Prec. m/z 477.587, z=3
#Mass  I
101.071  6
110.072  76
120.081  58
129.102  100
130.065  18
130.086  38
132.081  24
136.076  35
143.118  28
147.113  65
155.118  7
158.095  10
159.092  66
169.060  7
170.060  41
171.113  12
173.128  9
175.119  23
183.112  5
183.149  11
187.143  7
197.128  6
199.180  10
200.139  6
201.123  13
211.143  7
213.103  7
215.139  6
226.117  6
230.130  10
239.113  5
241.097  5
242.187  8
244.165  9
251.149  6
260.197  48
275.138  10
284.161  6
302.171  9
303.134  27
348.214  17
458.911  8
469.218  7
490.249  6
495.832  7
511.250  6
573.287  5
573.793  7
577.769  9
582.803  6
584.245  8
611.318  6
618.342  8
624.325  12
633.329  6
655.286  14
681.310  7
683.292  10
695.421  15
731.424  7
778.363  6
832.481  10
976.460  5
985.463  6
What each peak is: 110.072 [immonium H]; 120.081 [immonium F]; 129.102 [y1-H2O]; 130.086 [y1-NH3]; 147.113 [y1]; 159.092 [immonium W]; 230.130 [a2]; 242.187 [y2-H2O]; 260.197 [y2]; 490.249 [y4]; 577.769 [b10-NH3 2+]; 618.342 [y5]; 731.424 [y6]; 832.481 [y7]
Plausible peptides:
- WAGFHTIKDDIK	0.99
Mods: none | Molecular formula: C67H99N17O18 | Calculated mass: 1429.7354 Da | From protein: SURP and G-patch domain-containing protein 2 (SUGP2, Q8IX01) | Order taken from the database: W1-H5

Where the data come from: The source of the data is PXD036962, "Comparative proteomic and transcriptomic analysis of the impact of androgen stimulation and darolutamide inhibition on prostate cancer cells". The sample was prepared from Homo sapiens. The digest was prepared with trypsin. Mass spectrometer Q Exactive Plus, fragmentation HCD.